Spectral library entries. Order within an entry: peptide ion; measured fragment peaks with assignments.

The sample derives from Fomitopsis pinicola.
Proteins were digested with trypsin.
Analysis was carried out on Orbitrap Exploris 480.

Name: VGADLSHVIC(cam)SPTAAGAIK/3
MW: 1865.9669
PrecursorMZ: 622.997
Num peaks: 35
120.08 115
129.10 349 a2
133.04 128 Imm-C(cam)
136.08 135
147.11 180 y1
157.10 290 b2
159.08 102
171.11 129
175.12 113
185.86 96
194.93 102
226.53 788
226.57 999
237.14 125
240.13 116
393.13 90
441.21 100
524.24 122
530.33 157 y6
639.06 95
662.86 120 y13^2+
680.33 279 b7
728.44 236 y8
776.36 188
811.10 117
877.43 132
884.46 184 y18^2+
884.96 390 y18^2+ M+1
975.49 176 y10
990.54 98
1088.57 161 y11
1089.59 221
1187.63 122 y12
1188.66 141
1554.48 119
Reliability: 99%